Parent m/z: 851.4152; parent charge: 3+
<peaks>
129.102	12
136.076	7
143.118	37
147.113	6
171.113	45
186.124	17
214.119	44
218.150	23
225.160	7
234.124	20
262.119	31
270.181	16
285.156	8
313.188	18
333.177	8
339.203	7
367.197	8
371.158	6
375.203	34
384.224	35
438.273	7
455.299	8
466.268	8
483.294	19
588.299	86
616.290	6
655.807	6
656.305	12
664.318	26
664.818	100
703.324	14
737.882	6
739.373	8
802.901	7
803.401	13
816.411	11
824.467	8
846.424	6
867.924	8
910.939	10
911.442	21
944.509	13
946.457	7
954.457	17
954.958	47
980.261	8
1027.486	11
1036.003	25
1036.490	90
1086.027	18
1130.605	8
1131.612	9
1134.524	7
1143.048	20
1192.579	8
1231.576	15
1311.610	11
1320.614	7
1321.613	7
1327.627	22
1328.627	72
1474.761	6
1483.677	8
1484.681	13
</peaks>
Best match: unidentified
Precursor neutral mass: 2551.224 Da

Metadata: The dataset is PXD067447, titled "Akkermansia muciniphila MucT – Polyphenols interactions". Sample: Akkermansia muciniphila ATCC BAA-835. The sample: strain: MucT (ATCC BAA-835); material: cells; medium: basal medium; treatment: vehicle control; time: 12 h. Digest: trypsin. How were the spectra acquired? On Orbitrap Exploris 480, using HCD.